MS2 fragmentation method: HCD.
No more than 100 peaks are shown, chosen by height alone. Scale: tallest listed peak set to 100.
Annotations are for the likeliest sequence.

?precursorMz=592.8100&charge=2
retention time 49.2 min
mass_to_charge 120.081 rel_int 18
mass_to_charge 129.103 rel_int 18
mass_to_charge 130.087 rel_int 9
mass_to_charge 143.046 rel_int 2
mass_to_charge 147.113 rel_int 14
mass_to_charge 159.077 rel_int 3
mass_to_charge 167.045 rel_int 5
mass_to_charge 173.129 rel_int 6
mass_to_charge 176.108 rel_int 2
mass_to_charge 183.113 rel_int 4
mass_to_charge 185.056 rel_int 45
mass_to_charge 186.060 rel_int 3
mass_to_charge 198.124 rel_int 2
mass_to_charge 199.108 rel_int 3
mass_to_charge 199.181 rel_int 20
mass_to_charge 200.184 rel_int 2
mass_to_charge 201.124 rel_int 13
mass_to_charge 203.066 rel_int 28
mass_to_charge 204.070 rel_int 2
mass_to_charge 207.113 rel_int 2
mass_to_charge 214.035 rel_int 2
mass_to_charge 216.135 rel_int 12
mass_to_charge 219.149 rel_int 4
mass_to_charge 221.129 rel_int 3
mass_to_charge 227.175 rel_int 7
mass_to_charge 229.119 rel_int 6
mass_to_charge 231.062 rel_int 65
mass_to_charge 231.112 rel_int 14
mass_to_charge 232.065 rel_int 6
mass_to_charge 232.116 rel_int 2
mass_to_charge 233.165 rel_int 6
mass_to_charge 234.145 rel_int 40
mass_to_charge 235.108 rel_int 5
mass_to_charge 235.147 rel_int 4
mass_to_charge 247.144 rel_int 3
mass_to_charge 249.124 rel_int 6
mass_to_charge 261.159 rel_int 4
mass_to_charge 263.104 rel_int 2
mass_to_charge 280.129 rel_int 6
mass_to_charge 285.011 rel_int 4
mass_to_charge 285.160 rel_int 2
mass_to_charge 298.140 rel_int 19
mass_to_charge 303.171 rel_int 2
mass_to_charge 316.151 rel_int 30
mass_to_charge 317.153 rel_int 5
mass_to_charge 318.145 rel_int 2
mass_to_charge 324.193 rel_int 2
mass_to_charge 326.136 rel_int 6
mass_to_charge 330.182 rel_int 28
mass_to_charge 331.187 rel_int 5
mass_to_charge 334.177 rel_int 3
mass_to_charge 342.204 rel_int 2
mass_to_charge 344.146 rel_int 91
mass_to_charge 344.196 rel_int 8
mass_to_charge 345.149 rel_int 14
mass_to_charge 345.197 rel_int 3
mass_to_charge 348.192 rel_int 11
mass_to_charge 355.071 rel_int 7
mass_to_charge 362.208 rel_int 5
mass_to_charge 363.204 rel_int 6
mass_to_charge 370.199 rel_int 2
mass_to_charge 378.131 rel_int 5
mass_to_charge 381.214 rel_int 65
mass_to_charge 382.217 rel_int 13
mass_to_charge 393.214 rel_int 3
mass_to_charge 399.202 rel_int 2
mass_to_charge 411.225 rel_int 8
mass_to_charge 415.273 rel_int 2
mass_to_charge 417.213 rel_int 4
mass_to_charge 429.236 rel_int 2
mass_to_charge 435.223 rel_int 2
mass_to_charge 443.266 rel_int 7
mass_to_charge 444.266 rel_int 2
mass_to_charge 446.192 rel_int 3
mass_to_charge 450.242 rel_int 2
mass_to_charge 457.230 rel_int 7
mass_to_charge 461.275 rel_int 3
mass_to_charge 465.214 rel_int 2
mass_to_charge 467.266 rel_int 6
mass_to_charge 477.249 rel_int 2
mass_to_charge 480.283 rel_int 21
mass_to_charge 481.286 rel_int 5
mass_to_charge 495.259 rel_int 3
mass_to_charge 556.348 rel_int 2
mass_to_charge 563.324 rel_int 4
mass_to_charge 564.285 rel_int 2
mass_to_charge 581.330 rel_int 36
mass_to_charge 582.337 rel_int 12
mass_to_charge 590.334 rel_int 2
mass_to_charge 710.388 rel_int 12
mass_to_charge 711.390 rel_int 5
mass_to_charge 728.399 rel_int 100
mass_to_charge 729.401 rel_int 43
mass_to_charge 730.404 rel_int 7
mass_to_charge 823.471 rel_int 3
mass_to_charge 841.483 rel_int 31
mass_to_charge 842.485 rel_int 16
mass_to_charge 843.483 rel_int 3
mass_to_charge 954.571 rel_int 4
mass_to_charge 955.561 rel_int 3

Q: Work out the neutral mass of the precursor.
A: With 1.00728 as the proton mass, (m/z − 1.00728) × 2 = 1183.605 Da.

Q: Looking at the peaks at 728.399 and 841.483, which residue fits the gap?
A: With a residue mass of 113.084, leucine or isoleucine (L/I) matches the gap of 113.084.

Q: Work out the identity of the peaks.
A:
| m/z | ion |
|---|---|
| 728.40 | y6 |
| 344.15 | b3 |
| 231.06 | b2 |
| 381.21 | y3 |
| 729.40 | y6 13C |
| 234.15 | y2 |
| 581.33 | y5 |
| 841.48 | y7 |
| 316.15 | a3 |
| 330.18 | internal FTV-H2O |
| 203.07 | a2 |
| 480.28 | y4 |
| 199.18 | internal LL-CO |
| 120.08 | immonium F |
| 129.10 | y1-H2O |
| 842.49 | y7 13C |
| 147.11 | y1 |
| 231.11 | internal FT-H2O |
| 345.15 | b3 13C |
| 382.22 | y3 13C |
| 201.12 | internal TV |
| 710.39 | y6-H2O |
| 582.34 | y5 13C |
| 216.14 | y2-H2O |
| 348.19 | internal FTV |
| 130.09 | y1-NH3 |
| 344.20 | internal LFT-H2O |
| 227.18 | internal LL |
| 730.40 | y6 13C2 |
| 457.23 | b4 |
| 363.20 | y3-H2O |
| 173.13 | internal TV-CO |
| 249.12 | internal FT |
| 233.17 | internal LF-CO |
| 229.12 | internal DL |
| 326.14 | b3-H2O |
| 232.07 | b2 13C |
| 362.21 | internal LFT |
| 711.39 | y6-H2O 13C |
| 481.29 | y4 13C |
| 235.11 | internal FS |
| 317.15 | a3 13C |
| 331.19 | internal FTV-H2O 13C |
| 219.15 | internal VF-CO |
| 183.11 | internal TV-H2O |
| 261.16 | internal LF |
| 563.32 | y5-H2O |
| 235.15 | y2 13C |
| 954.57 | y8 |
| 334.18 | internal VFS |
| 221.13 | internal FT-CO |
| 345.20 | internal LFT-H2O 13C |
| 247.14 | internal VF |
| 495.26 | internal FTVF |
| 461.28 | internal LFTV |
| 823.47 | y7-H2O |
| 843.48 | y7 13C2 |
| 207.11 | internal FS-CO |
| 435.22 | internal TVFS |
| 200.18 | internal LL-CO 13C |
| 429.24 | a4 |
| 342.20 | internal DLL |
| 232.12 | internal FT-H2O 13C |
| 204.07 | a2 13C |

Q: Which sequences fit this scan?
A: DDLLFTVFSK (confidence 0.90)

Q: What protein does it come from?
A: Plexin-A4 (PLXNA4, Q9HCM2), residues 332 to 341.